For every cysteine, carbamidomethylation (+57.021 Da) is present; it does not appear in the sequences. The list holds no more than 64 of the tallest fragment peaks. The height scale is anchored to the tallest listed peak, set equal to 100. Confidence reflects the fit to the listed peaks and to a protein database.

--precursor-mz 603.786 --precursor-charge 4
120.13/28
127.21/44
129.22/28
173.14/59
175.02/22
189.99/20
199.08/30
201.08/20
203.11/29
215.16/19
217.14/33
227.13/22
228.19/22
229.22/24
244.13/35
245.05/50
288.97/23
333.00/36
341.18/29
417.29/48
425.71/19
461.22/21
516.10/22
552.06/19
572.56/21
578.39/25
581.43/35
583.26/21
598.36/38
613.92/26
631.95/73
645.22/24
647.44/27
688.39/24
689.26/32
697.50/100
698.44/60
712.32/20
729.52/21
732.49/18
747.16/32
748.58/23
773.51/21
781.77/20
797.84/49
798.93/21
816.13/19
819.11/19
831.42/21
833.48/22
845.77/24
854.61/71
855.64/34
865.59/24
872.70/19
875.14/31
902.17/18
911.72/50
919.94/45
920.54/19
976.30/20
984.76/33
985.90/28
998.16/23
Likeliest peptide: ISDEEMNTVMTAMKADLDKGGR (99%)
Modifications: none | Theoretical neutral mass: 2411.1131 Da | Cleavages seen: 14 of 21 | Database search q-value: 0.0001 | Residues whose order the peaks leave open: I1-S2, D3-E4, A12-K14, A15-D16, L17-D18
Peak annotations: 173.14: a2, 175.02: y1, 201.08: b2, 215.16: y2-17, 288.97: y3, 417.29: y4, 581.43: y11^2, 613.92: y17^3, 631.95: y12^2, 645.22: y6, 697.50: y13^2, 747.16: y14^2, 797.84: y15^2, 831.42: y8, 854.61: y16^2, 919.94: y17^2, 984.76: y18^2

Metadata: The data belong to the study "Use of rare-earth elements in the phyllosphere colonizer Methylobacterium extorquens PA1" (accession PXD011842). Species of origin: Methylorubrum extorquens PA1. Conditions of this sample: strain: PA1; material: bacterial cells; setting: in planta (Arabidopsis thaliana phyllosphere). Digestion protease: trypsin. Acquisition: HCD on Orbitrap Fusion. Fragments were measured at unit resolution, so match them within 0.5 m/z.